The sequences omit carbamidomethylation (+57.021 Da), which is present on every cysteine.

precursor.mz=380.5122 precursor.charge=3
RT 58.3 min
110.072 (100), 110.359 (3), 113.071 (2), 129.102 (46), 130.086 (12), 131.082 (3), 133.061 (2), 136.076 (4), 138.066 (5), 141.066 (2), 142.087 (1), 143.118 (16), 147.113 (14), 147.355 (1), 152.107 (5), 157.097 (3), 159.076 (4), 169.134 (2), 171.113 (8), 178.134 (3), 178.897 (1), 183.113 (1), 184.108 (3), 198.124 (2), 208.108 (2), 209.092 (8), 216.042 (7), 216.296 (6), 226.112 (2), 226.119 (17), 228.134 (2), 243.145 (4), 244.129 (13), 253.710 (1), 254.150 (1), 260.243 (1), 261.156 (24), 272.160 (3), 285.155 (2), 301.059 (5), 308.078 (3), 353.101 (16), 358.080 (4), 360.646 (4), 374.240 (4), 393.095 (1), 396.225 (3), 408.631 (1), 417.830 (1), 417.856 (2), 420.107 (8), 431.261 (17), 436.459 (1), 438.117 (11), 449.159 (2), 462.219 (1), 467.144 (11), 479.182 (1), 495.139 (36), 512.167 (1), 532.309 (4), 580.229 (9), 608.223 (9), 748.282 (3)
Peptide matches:
  HY(ph)GGLTGLNK (high, 99%)
Modifications: phosphorylation on Y2
Molecular formula: C47H75N14O17P
Calculated mass: 1138.5172 Da
Precursor mass error: -2.1 ppm
Precursor neutral mass: 1138.515 Da
Residues the ladder does not order: H1-G3
Peak labels: 147.113 [y1], 261.156 [y2], 131.082 [y2++], 374.240 [y3], 431.261 [y4], 532.309 [y5], 438.117 [b3], 495.139 [b4], 608.223 [b5], 129.102 [y1-H2O], 130.086 [y1-NH3], 243.145 [y2-H2O], 244.129 [y2-NH3], 420.107 [b3-H2O], 748.282 [b7-H2O], 353.101 [a2], 467.144 [a4], 580.229 [a5], 141.066 [TG-H2O internal], 143.118 [GL-CO internal], 159.076 [TG internal], 171.113 [GL internal], 228.134 [LN internal], 254.150 [GLT-H2O internal], 272.160 [GLT internal], 285.155 [GLN internal], 301.059 [Y(ph)G internal], 358.080 [Y(ph)GG internal], 110.072 [immonium H], 136.076 [immonium Y], 216.042 [immonium Y(ph)]

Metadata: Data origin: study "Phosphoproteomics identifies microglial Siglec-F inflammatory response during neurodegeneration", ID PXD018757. The analysed material came from Mus musculus. Digestion protease: trypsin. Peptides were fragmented with HCD.